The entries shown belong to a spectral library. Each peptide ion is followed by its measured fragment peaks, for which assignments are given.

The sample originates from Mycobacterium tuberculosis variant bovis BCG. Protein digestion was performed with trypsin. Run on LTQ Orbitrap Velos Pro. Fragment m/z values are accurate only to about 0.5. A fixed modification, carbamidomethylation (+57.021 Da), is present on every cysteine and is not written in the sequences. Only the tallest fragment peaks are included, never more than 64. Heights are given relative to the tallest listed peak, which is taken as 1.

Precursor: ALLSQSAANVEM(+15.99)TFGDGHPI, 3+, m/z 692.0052
513.04 0.102
538.35 0.102 <y5+>
543.21 0.099
560.58 0.111 <y10++>
577.42 0.089
592.49 0.150
595.34 1.000 <y6+>
596.30 0.349 <y6+ isotope>
600.37 0.098 <b6+>
609.62 0.211
610.34 0.148
624.76 0.191
625.45 0.118
626.34 0.140
627.46 0.099
644.43 0.180
653.69 0.120
657.72 0.211
658.47 0.237
660.72 0.092
664.59 0.111
667.07 0.400 <y12++ or b13++>
667.89 0.088
670.67 0.149
671.34 0.176 <b7+>
674.20 0.307
675.22 0.318
676.25 0.095
677.72 0.094
680.06 0.502
680.91 0.384
683.11 0.235
705.44 0.148
731.62 0.485 <b14-H2O++>
732.41 0.137
740.55 0.402 <b14++>
741.41 0.180
742.52 0.185 <b8+ or y7+>
743.48 0.103
744.48 0.088
757.39 0.238
758.52 0.195
766.18 0.120
767.30 0.116
769.60 0.092
772.61 0.169
774.58 0.086
781.63 0.087 <y15++>
789.33 0.216
790.38 0.106
826.87 0.163
827.54 0.094
843.48 0.112 <y8+>
855.72 0.124
856.62 0.147 <b9+>
857.59 0.096 <b9+ isotope>
880.53 0.243
889.51 0.136
916.02 0.141
923.73 0.222 <b18++>
936.74 0.141
955.59 0.151 <b10+>
956.53 0.091 <b10+ isotope>
1024.66 0.156
Conf.: 99%

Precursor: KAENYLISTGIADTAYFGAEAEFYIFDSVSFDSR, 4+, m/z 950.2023
521.43 0.151
524.30 0.167 <y4+>
611.33 0.492 <y5+>
661.06 0.199
700.86 0.204
719.25 0.537 <b6+>
768.20 0.247
775.13 0.288 <b15++>
795.00 0.218
809.02 0.242
816.45 0.237
832.54 0.333 <b7+>
855.53 0.209
856.64 0.278 <b16++>
865.00 0.172
893.19 0.358
905.23 0.159
906.51 0.214 <y15++>
908.39 0.239
912.28 0.435 <y8+>
916.07 0.586
917.27 0.187
922.63 0.165
930.52 0.245
931.81 0.289
932.85 0.729
933.47 0.212
937.69 0.482
970.88 0.344 <y17++>
991.08 0.426
994.03 0.214 <b19++>
1015.24 0.475
1030.82 0.170
1034.78 0.409
1042.42 0.167 <y9-NH3+>
1043.34 0.300
1044.31 0.324 <y18++>
1045.98 0.523
1049.35 0.174
1051.91 0.204
1053.80 0.191
1057.53 0.161
1058.47 0.163 <b20++>
1059.46 0.301 <y9+>
1083.41 0.281
1085.00 0.150 <b21-H2O++>
1092.46 0.703
1093.48 0.478
1094.38 0.172
1101.40 0.190
1125.50 1.000 <y19++>
1126.27 0.608
1149.93 0.150
1158.72 0.357 <b22++>
1161.28 0.191 <y20++>
1223.17 0.159 <b23-H2O++>
1232.84 0.368
1269.77 0.291
1304.85 0.363 <y23++>
1305.80 0.219
1314.02 0.165 <b24++>
1335.90 0.186
1361.99 0.229
1536.90 0.150
Conf.: 99%

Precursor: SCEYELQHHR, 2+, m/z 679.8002
248.08 0.143 <b2+>
286.11 0.070
294.19 0.063 <y2-H2O+>
312.14 0.361 <y2+>
377.08 0.193 <b3+>
449.22 0.709 <y3+>
450.25 0.122 <y3+ isotope>
453.20 0.059
457.31 0.074
491.64 0.137 <y7++>
492.27 0.072
540.18 0.101 <b4+>
546.33 0.080
547.36 0.286 <y8-H2O++>
556.20 0.170 <y8++>
556.82 0.106
559.30 0.059 <y4-H2O+>
560.26 0.056
577.29 0.577 <y4+>
578.24 0.121 <y4+ isotope>
584.51 0.078
601.18 0.063
625.50 0.053
628.02 0.085
634.45 0.165
635.34 0.082
636.49 0.178 <y9++>
641.42 0.057
644.66 0.371
648.37 0.284
649.86 0.225
651.31 0.167
652.08 0.058
653.21 0.089
653.87 0.076
655.47 0.055
656.51 0.080
661.62 0.146
662.38 0.182
663.25 0.092
669.14 0.074 <b5+>
669.89 0.067
670.97 1.000 <precursor-H2O++>
672.10 0.063
690.37 0.591 <y5+>
691.35 0.229 <y5+ isotope>
715.21 0.077
764.38 0.071 <b6-H2O+>
782.34 0.136 <b6+>
819.41 0.558 <y6+>
820.39 0.165 <y6+ isotope>
892.47 0.054 <b7-H2O+>
910.35 0.116 <b7+>
982.49 0.441 <y7+>
983.48 0.203 <y7+ isotope>
1019.44 0.125 <a8+>
1029.52 0.100
1047.37 0.349 <b8+>
1048.40 0.185 <b8+ isotope>
1094.57 0.057 <y8-NH3+>
1111.55 0.264 <y8+>
1112.60 0.178 <y8+ isotope>
1184.45 0.343 <b9+>
1185.54 0.136 <b9+ isotope>
Conf.: 99%

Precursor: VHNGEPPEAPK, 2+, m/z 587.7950
175.18 0.049
209.12 0.036 <a2+>
220.08 0.093 <b2-NH3+>
229.08 0.032
236.16 0.028
237.09 0.422 <b2+>
238.09 0.038
242.18 0.042
243.18 0.038
244.16 0.074 <y2+>
246.11 0.137
270.14 0.034
271.14 0.031
272.16 0.063
276.19 0.074
300.18 0.044
301.11 0.046
315.18 0.078 <y3+>
333.19 0.040 <b3-H2O+>
341.19 0.042
342.27 0.050
343.20 0.040
351.15 0.120 <b3+>
408.27 0.024 <b4+>
414.30 0.025
429.27 0.029
466.41 0.026
509.28 0.029 <a5+>
519.12 0.030
520.28 0.050 <b5-NH3+>
521.34 0.025
529.89 0.107
537.21 0.464 <b5+>
538.38 0.579 <y10++>
541.29 0.031 <y5+>
543.49 0.123
544.30 0.040
552.29 0.024
553.30 0.072
554.44 0.025
558.38 0.100
561.99 0.051
569.30 0.117
570.45 0.515
571.30 0.156
578.06 0.050
579.09 0.469 <precursor-H2O++>
579.84 0.101
602.99 0.024
620.42 0.039 <y6-H2O+>
638.36 0.704 <y6+>
639.38 0.208 <y6+ isotope>
686.35 0.039
749.42 0.026 <y7-H2O+>
767.44 0.041 <y7+>
824.45 0.330 <y8+>
825.44 0.102 <y8+ isotope>
860.40 0.078 <b8+>
861.39 0.036 <b8+ isotope>
921.47 0.050 <y9-NH3+>
931.43 0.132 <b9+>
932.47 0.061 <b9+ isotope>
938.45 1.000 <y9+>
939.45 0.403 <y9+ isotope>
Conf.: 99%